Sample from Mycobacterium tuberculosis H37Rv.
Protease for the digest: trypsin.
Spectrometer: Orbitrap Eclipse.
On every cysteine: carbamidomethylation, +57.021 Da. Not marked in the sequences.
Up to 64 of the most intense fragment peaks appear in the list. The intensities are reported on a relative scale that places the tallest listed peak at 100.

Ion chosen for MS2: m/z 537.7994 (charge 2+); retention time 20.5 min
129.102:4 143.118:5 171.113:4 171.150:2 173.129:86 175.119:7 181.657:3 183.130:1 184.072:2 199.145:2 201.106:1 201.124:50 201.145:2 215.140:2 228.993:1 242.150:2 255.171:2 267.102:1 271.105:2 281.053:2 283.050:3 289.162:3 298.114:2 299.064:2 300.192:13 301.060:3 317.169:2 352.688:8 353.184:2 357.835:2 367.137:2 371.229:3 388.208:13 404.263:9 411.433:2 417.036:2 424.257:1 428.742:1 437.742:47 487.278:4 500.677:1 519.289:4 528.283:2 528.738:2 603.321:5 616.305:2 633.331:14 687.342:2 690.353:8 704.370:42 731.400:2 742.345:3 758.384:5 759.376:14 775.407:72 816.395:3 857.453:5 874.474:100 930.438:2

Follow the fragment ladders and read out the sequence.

The 2+ precursor ion, m/z 537.7994, has neutral mass 1073.584 Da.

y ladder (C-terminus first), start = water + proton (19.018):
y1 175.119: +156.101 = R
y3 404.263: +229.144 = a gap, perhaps K + T
y4 519.289: +115.026 = D
y5 633.331: +114.042 = N
y6 704.370: +71.039 = A
y7 775.407: +71.037 = A
y8 874.474: +99.067 = V
MH+ minus the last y ion: 200.12 = a gap, perhaps L/I + S, or T + V

b series | from N-terminus | start H+ (1.007):
b2 201.124: +200.117 = a gap, perhaps L/I + S, or T + V
b3 300.192: +99.068 = V
b4 371.229: +71.037 = A

From these steps alone: [200.117 Da]VAAND[229.144 Da]R.

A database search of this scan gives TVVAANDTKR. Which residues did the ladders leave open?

200.117 = TV (calculated 200.116)
229.144 = TK (calculated 229.143)
Total: 1073.583 Da calculated, 1073.584 Da from the precursor.

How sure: almost certain
Ions assigned:
y1	175.12
y3	404.26
y4	519.29
y5	633.33
y5(2+)	317.17
y6	704.37
y6(2+)	352.69
y7	775.41
y7(2+)	388.21
y8	874.47
y8(2+)	437.74
y9(2+)	487.28
b2	201.12
b3	300.19
b4	371.23
y5-NH3	616.31
y6-NH3	687.34
y7-NH3	758.38
y8-NH3	857.45
b5-H2O	424.26
a2	173.13
int VA-CO	143.12
int VA	171.11
int VV-CO	171.15
int VV	199.15
int VAA	242.15